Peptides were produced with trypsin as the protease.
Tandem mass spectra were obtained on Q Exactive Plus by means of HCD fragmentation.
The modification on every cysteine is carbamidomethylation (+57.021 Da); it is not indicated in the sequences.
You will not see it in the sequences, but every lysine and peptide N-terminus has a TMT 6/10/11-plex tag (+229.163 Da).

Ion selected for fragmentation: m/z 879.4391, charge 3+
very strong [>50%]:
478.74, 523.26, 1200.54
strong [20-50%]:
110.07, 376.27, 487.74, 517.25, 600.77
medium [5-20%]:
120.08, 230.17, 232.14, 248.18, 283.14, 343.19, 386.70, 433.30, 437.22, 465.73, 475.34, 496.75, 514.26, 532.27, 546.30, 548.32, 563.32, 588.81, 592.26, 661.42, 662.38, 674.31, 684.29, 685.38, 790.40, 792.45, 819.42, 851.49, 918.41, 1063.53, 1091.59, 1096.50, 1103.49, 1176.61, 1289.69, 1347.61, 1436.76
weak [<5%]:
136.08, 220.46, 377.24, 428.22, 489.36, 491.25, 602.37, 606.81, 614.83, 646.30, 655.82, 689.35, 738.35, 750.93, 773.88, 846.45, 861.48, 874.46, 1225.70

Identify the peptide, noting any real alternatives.
M[Oxidation]NPTTTTALLFPGQGSQEPGMGR
ID confidence: 99%

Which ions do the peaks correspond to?
| m/z | ion |
|---|---|
| 232.14 | y2+ |
| 517.25 | y5+ |
| 646.30 | y6+ |
| 918.41 | y9+ |
| 1103.49 | y11+ |
| 1200.54 | y12+ |
| 600.77 | y12++ |
| 1347.61 | y13+ |
| 674.31 | y13++ |
| 491.25 | b2+ |
| 689.35 | b4+ |
| 790.40 | b5+ |
| 1063.53 | b8+ |
| 1176.61 | b9+ |
| 1289.69 | b10+ |
| 1436.76 | b11+ |
| 592.26 | y12-NH3++ |
| 1225.70 | b10-CH4SO+ |
| 283.14 | int(PGQ) |
| 120.08 | immonium F |
| 230.17 | intact tag |

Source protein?
Malonyl CoA-acyl carrier protein transacylase (E8L03_00730, A0ABX6NAB1), residues 1 to 23; it is shared, with other genes numbering 1.

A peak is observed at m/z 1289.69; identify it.
Ion b10+ is the peak at m/z 1289.69: the first 10 residues (MNPTTTTALL), charge 1+.

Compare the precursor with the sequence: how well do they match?
Calc. m/z 879.4385, error +0.7 ppm.